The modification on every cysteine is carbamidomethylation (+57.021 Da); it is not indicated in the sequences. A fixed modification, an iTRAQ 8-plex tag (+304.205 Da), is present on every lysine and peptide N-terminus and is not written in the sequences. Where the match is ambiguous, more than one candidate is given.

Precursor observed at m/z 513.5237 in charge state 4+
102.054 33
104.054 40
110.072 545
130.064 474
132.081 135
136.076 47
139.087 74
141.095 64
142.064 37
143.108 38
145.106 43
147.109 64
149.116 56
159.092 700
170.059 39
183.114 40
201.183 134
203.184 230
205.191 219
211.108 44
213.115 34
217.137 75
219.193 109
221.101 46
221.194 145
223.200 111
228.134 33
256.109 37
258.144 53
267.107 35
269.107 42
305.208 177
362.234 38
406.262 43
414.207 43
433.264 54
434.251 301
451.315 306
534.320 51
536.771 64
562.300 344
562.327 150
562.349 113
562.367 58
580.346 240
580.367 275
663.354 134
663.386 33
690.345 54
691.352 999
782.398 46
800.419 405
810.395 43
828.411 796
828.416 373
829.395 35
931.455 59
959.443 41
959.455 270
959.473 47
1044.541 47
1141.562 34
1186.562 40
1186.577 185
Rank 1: EQEHMINWVEK - high, 99%
Calculated monoisotopic mass: 2050.0767 Da | Precursor error: -5.4 ppm | Matched intensity: 53% | Cleavages seen: 8 of 10 | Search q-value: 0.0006 | Species: Felis catus | Observed mass: 2050.066 Da
Fragment matches:
102.054 33 E immonium
104.054 40 M immonium
110.072 545 H immonium
130.064 474 ?
132.081 135 ?
136.076 47 ?
139.087 74 ?
141.095 64 ?
142.064 37 ?
143.108 38 ?
145.106 43 ?
147.109 64 ?
149.116 56 ?
159.092 700 W immonium
170.059 39 ?
183.114 40 ?
201.183 134 ?
203.184 230 ?
205.191 219 ?
211.108 44 ?
213.115 34 ?
217.137 75 ?
219.193 109 ?
221.101 46 ?
221.194 145 ?
223.200 111 ?
228.134 33 IN internal
256.109 37 ?
258.144 53 ?
267.107 35 EH internal
269.107 42 HM internal
305.208 177 ?
362.234 38 ?
406.262 43 a1
414.207 43 ?
433.264 54 y4++
434.251 301 b1
451.315 306 y1
534.320 51 a2
536.771 64 b6++
562.300 344 ?
562.327 150 ?
562.349 113 y2-H2O
562.367 58 ?
580.346 240 ?
580.367 275 y2
663.354 134 a3
663.386 33 ?
690.345 54 ?
691.352 999 b3
782.398 46 ?
800.419 405 y10-H2O++
810.395 43 b4-H2O
828.411 796 ?
828.416 373 b4
829.395 35 ?
931.455 59 a5
959.443 41 ?
959.455 270 b5
959.473 47 ?
1044.541 47 ?
1141.562 34 ?
1186.562 40 ?
1186.577 185 b7

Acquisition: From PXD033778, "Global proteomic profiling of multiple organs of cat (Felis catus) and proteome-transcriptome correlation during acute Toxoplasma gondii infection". The analysed material came from Felis catus. Recorded for this sample: time: 7 days post-infection. Proteins were cut into peptides with trypsin. The instrument in this experiment was TripleTOF 5600.